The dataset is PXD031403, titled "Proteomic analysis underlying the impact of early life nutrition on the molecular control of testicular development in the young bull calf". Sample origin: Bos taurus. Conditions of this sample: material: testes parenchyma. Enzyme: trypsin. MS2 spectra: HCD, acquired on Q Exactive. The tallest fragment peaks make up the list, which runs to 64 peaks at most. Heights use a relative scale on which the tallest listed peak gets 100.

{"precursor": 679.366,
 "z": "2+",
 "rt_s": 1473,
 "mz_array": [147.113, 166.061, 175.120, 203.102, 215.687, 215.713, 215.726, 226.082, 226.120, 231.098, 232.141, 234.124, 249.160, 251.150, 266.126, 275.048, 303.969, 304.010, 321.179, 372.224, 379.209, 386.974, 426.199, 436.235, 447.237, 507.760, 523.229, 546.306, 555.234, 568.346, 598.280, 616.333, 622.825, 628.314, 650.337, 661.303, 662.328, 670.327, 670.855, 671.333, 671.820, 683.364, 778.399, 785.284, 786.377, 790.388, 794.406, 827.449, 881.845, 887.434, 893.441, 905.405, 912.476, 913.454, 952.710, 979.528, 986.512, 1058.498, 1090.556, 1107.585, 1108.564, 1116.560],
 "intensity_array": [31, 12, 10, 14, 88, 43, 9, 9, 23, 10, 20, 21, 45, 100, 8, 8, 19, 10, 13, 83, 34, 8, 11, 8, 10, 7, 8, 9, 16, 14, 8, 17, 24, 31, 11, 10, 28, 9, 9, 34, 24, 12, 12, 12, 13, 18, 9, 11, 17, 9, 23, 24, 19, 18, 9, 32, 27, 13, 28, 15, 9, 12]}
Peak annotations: 147.11 -> y1 | 372.22 -> y3 | 568.35 -> y5 | 979.53 -> y10 | 1107.59 -> y11 | 622.83 -> y12++ | 251.15 -> b2 | 379.21 -> b3 | 436.24 -> b4 | 790.39 -> b8 | 887.43 -> b9 | 986.51 -> b10 | 1090.56 -> y11-NH3 | 670.86 -> p-NH3++
Top hit: LHQGPDAAPVPQK (almost certain, 99%)
Mods: none
Calculated mass: 1356.7150 Da
Share of listed intensity explained: 35%
Backbone bonds with an ion: 8 of 12
From protein: Tryptophan--tRNA ligase, mitochondrial (WARS2, Q3T099)
Protein positions: 19-31
Taxon: Bos taurus
Measured neutral mass: 1356.717 Da
Specificity: one end was not made by the enzyme
Residues the ladder does not order: P5-A8, P11-Q12